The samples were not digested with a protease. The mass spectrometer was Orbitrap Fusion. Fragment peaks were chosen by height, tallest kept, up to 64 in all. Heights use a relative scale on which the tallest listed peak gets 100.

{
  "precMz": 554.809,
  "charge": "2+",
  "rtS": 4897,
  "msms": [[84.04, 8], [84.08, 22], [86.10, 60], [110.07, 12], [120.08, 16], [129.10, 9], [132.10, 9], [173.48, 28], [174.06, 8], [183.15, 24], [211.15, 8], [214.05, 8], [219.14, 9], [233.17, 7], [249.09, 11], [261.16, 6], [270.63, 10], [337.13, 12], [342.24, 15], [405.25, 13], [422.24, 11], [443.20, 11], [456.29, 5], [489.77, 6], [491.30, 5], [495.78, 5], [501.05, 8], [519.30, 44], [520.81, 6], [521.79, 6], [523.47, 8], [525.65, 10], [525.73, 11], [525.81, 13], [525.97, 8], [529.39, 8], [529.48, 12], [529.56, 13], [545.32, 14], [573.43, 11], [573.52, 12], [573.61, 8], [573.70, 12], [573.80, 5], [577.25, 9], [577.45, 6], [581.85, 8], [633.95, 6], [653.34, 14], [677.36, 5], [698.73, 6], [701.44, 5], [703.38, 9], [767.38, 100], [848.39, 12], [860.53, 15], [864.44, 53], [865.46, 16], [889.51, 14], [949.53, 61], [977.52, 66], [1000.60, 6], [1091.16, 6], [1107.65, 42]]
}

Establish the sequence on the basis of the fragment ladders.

Neutral mass 1107.603 Da (precursor m/z 554.809, 2+).

From a start of water plus a proton (19.018), the y ions read from the C-terminal end:
y1 132.10: +113.08 = L/I
y3 342.24: +210.14 = a gap consistent with L/I + P
y4 456.29: +114.05 = N
y(n) 860.53: +404.24 = residues left unassigned
Between the last y ion and the whole peptide (MH+): 248.08 = a gap consistent with M(+15.99) + T

b ladder, read from the N-terminal end, beginning with a proton (1.007):
b2 249.09: +248.08 = a gap consistent with M(+15.99) + T
b4 443.20: +194.11 = maybe P + P
b6 653.34: +210.14 = a gap consistent with L/I + P
b7 767.38: +114.04 = N
b8 864.44: +97.06 = P
b9 977.52: +113.08 = L/I
Delta mass, final b ion to full peptide (MH+ minus water): 113.08 = L/I

These steps get as far as [248.08 Da][194.11 Da][210.14 Da]NPLL, leaving the gaps open. L = Leu or Ile.

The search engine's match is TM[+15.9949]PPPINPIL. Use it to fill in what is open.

TM[+15.9949] weighs 248.083, for the gap of 248.08.
PP weighs 194.106, for the gap of 194.11.
PI weighs 210.137, for the gap of 210.14.
Its calculated mass is 1107.600 Da, and the precursor gives 1107.603.

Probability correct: 0.99
Assignments: 767.38 -> b_7, 977.52 -> b_9, 949.53 -> a_9, 86.10 -> imm(L/I), 864.44 -> b_8, 519.30 -> int(PPPIN), 342.24 -> y_3, 860.53 -> y_8, 653.34 -> b_6, 405.25 -> int(PPPI), 422.24 -> int(PPIN), 249.09 -> b_2, 443.20 -> b_4, 132.10 -> y_1, 703.38 -> b_7-CH4SO, 456.29 -> y_4